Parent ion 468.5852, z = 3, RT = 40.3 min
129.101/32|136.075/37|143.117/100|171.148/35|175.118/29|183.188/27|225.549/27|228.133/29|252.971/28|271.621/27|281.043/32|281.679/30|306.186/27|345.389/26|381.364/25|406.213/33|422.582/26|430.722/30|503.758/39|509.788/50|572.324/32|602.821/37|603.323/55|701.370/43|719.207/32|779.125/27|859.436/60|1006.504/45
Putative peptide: AVQVFSAEHFLR, 90%
PTMs: none; Chemical formula: C65H98N18O17; Theoretical neutral mass: 1402.7357 Da; Error: -1.4 ppm; Share of listed intensity explained: 34%; Backbone bonds with an ion: 5 of 11; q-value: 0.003; Observed mass: 1402.734 Da
What each peak is:
143.117 → a2
175.118 → y1
503.758 → y8(2+)
572.324 → y4
701.370 → y5
859.436 → y7
1006.504 → y8

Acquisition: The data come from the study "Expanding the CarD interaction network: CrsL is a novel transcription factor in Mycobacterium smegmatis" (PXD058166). The sample material stems from Mycolicibacterium smegmatis. Experimental condition: material: cells; genotype: ApeB-FLAG; treatment: anhydrotetracycline induction; dose: 10 ng/mL anhydrotetracycline; time: stationary phase (24 h); medium: Middlebrook 7H9 with 0.2% glycerol and 0.05% Tween 80; extract: anti-FLAG immunoprecipitation eluate. Proteins were cut into peptides with trypsin. Fragment spectra were generated by HCD and measured on Orbitrap Fusion Lumos.